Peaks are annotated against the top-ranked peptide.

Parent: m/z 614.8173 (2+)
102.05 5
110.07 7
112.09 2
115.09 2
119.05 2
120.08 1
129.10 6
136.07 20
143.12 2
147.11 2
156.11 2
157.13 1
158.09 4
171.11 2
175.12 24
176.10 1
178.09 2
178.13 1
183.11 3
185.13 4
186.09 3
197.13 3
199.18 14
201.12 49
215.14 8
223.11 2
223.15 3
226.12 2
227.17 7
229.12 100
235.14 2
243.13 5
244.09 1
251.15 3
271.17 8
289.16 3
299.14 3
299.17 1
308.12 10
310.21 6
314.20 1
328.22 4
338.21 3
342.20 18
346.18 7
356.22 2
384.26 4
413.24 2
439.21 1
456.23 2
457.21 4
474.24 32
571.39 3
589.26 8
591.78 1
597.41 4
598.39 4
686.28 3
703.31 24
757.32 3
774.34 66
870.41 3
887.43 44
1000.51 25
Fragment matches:
  175.12 y1 +R
  289.16 y2 +N
  346.18 y3 +G
  474.24 y4 +Q
  589.26 y5 +D
  703.31 y6 +N
  774.34 y7 +A
  887.43 y8 +L
  1000.51 y9 +I
  229.12 b2 +VE
  342.20 b3 +I
  158.09 y1-NH3
  457.21 y4-NH3
  686.28 y6-NH3
  757.32 y7-NH3
  870.41 y8-NH3
  201.12 a2
  314.20 a3
  157.13 int LA-CO
  185.13 int LA
  186.09 int AN
  199.18 int IL-CO
  215.14 int EI-CO
  227.17 int IL
  243.13 int EI
  244.09 int DQ
  299.17 int LAN
  338.21 int EIL-H2O
  356.22 int EIL
  102.05 imm E
  112.09 imm R-NH3
Rank 1: VEILANDQGNR
Chance of being right: 50%
Other possibilities: VEIIANDQGNR 50%
Mass alone cannot separate the I and L versions.
Precursor neutral mass: 1227.620 Da

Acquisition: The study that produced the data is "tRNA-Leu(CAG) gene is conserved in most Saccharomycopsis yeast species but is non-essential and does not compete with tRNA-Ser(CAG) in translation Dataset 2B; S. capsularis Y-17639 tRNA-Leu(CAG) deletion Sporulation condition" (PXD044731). Source species: Saccharomycopsis capsularis. Sample conditions: strain: NRRL Y-17639; genotype: tRNA-Leu(CAG) deletion; material: cells; treatment: sporulation condition; medium: YM agar; time: 24 days at 25 °C. Proteolysis: trypsin. The measurements were made on Q Exactive. Fragment m/z values are singly charged equivalents where a charge could be assigned, and as recorded otherwise.